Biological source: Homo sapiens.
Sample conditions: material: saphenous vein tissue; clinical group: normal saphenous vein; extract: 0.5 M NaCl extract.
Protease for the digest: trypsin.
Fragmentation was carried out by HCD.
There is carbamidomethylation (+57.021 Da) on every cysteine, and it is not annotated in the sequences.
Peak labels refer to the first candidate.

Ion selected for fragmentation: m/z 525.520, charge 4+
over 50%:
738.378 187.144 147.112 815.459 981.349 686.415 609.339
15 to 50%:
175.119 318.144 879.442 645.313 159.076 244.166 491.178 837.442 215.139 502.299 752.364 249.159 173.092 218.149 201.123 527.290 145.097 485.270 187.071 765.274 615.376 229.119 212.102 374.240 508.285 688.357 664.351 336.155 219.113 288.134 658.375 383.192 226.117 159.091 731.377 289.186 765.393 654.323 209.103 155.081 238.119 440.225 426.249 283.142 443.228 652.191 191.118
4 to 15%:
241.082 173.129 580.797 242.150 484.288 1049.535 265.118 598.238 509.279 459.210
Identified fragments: 147.11 [y1], 218.15 [y2], 289.19 [y3], 145.10 [y3²⁺], 426.25 [y4], 527.29 [y5], 664.35 [y6], 765.39 [y7], 879.44 [y8], 440.23 [y8²⁺], 654.32 [y12²⁺], 173.09 [b2], 336.16 [b3], 201.12 [y2-NH3], 509.28 [y5-H2O], 580.80 [y11-H2O²⁺], 645.31 [y12-H2O²⁺], 155.08 [b2-H2O], 318.14 [b3-H2O], 1049.54 [prec²⁺]
Ranked matches:
* ATYIQTIEEGINTHTHAAK isolated at M+1	0.90
Modified residues: none
Intensity explained: 29%
Cleavages seen: 11 of 18
From protein: Supervillin (SVIL, O95425)
Protein positions: 1513-1531
Organism: Homo sapiens
Observed mass: 2098.051 Da (M+1 peak)